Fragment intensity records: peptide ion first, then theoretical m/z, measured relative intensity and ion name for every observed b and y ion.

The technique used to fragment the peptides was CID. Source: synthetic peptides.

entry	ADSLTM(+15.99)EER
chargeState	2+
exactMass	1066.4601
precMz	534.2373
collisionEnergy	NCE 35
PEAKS
{175.119, 51} "y1"
{187.071, 51} "b2"
{274.103, 90} "b3"
{304.162, 90} "y2"
{341.147, 282} "y5++"
{387.187, 64} "b4"
{397.689, 38} "y6++"
{433.204, 141} "y3"
{441.205, 423} "y7++"
{488.235, 77} "b5"
{498.719, 64} "y8++"
{580.240, 256} "y4"
{635.271, 38} "b6"
{681.287, 1000} "y5"
{764.313, 51} "b7"
{794.371, 128} "y6"
{881.403, 218} "y7"
{893.356, 64} "b8"

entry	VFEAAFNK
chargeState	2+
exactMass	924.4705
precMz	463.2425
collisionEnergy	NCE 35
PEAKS
{147.113, 10} "y1"
{247.144, 400} "b2"
{261.156, 30} "y2"
{376.187, 120} "b3"
{408.224, 80} "y3"
{413.708, 70} "y7++"
{447.224, 120} "b4"
{479.261, 120} "y4"
{518.261, 70} "b5"
{550.298, 280} "y5"
{665.329, 60} "b6"
{679.341, 1000} "y6"
{779.372, 10} "b7"
{826.409, 90} "y7"

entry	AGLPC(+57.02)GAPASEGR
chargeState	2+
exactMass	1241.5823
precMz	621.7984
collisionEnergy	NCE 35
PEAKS
{499.233, 10} "b5"
{501.227, 1000} "y10++"
{557.769, 60} "y11++"
{616.305, 70} "y6"
{744.363, 30} "y8"
{904.394, 10} "y9"
{1001.447, 50} "y10"

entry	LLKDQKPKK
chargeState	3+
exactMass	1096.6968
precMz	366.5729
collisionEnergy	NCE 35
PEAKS
{147.113, 89} "y1"
{227.175, 114} "b2"
{250.681, 13} "y4++"
{314.711, 684} "y5++"
{355.270, 177} "b3"
{372.261, 127} "y3"
{412.255, 25} "b7++"
{436.272, 481} "y7++"
{470.297, 1000} "b4"
{476.303, 329} "b8++"
{492.814, 253} "y8++"
{500.355, 101} "y4"
{598.356, 13} "b5"